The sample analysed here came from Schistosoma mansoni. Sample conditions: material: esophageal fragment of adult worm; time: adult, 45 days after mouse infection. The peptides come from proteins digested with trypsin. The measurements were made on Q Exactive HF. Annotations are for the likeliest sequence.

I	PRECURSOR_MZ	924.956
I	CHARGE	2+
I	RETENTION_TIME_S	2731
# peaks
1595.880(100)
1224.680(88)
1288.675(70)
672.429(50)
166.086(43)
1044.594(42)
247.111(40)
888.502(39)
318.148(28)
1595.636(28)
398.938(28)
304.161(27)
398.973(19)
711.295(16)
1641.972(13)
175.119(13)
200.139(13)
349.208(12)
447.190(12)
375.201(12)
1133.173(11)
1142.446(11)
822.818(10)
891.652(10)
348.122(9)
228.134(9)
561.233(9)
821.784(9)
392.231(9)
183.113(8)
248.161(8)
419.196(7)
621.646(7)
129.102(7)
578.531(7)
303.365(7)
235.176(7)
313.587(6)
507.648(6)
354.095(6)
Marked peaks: {"y12-CH4SO": 1224.680, "y12": 1288.675, "y6": 672.429, "y10": 1044.594, "b2": 247.111, "y8": 888.502, "b3": 318.148, "y3": 349.208, "b4": 447.190, "int(M[Oxidation]AE)": 348.122, "b5": 561.233, "b2-CH4SO": 183.113, "y2": 248.161, "a4": 419.196, "y1-H2O": 129.102}
Likeliest peptide: VM[Oxidation]AENPM[Oxidation]GVSEPLLTTK
Posterior probability: 0.99
Modified residues: oxidation on M2 and oxidation on M7; Bond coverage: 9 of 16; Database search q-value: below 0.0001; Stretches of unproven order: V1-M2, P6-M7, G8-V9, S10-E11, P12-L14, T16-K17